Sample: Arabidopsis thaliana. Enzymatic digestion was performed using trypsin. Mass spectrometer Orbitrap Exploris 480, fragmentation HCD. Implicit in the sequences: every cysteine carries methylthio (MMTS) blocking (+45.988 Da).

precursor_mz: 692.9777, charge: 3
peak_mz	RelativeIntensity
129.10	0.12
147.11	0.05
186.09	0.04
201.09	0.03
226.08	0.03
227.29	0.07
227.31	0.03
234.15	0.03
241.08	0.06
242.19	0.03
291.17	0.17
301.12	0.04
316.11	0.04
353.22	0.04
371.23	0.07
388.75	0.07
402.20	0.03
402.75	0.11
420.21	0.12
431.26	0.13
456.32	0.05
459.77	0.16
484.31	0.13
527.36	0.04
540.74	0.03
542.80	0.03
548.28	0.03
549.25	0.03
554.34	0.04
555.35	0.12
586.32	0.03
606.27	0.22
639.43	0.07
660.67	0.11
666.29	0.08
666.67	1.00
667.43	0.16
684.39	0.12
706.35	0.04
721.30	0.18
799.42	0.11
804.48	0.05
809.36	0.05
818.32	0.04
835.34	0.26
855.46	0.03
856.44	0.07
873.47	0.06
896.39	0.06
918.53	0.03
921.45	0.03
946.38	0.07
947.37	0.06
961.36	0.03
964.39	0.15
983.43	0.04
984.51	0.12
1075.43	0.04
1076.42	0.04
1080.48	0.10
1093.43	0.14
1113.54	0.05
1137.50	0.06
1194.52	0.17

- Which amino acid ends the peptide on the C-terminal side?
  K, that is, lysine.

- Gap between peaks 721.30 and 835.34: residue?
  The difference is 114.04, which corresponds to asparagine (N), residue mass 114.04.

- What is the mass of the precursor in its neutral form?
  2075.911 Da. Working: subtract the proton mass 1.00728 from the m/z, then multiply by 3.

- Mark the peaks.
  129.10 (y1-H2O+) | 147.11 (y1+) | 186.09 (internal GQ) | 201.09 (internal AE) | 234.15 (y2+) | 242.19 (b2+) | 291.17 (y3+) | 301.12 (internal DGQ) | 316.11 (internal AED) | 353.22 (b3-H2O+) | 371.23 (b3+) | 402.20 (y4-H2O+) | 420.21 (y4+) | 456.32 (a4+) | 484.31 (b4+) | 527.36 (a5+) | 549.25 (y5+) | 555.35 (b5+) | 606.27 (y6+) | 684.39 (b6+) | 721.30 (y7+) | 799.42 (b7+) | 818.32 (y8-NH3+) | 835.34 (y8+) | 856.44 (b8+) | 946.38 (y9-H2O+) | 947.37 (y9-NH3+) | 964.39 (y9+) | 984.51 (b9+) | 1075.43 (y10-H2O+) | 1093.43 (y10+) | 1113.54 (b10+)

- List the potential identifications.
  KLEIAEDGQEENDGEEGSK
Match probability: 0.99

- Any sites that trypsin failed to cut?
  1 skipped, after K1.